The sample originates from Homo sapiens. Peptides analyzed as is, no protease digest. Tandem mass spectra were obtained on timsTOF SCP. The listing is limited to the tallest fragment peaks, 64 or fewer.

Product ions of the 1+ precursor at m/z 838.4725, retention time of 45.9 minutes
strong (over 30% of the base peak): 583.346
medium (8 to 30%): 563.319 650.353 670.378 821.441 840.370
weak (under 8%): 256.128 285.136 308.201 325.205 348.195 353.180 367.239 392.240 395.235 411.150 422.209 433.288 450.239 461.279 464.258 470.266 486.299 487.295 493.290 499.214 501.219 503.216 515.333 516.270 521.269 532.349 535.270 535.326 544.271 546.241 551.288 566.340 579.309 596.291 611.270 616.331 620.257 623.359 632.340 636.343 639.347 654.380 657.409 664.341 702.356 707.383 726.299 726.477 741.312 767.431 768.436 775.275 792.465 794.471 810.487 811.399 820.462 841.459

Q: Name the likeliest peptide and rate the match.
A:
- APSPPLSGL, probability 0.99

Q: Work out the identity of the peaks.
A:
486.299 → y5
583.346 → y6
670.378 → y7
767.431 → y8
256.128 → b3
353.180 → b4
450.239 → b5
563.319 → b6
650.353 → b7
707.383 → b8
632.340 → b7-H2O
535.326 → a6
820.462 → precursor-H2O
821.441 → precursor-NH3
308.201 → internal PPL
395.235 → internal SPPL
579.309 → internal PSPPLS

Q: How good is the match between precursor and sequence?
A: Calc. m/z 838.4669, error +6.7 ppm.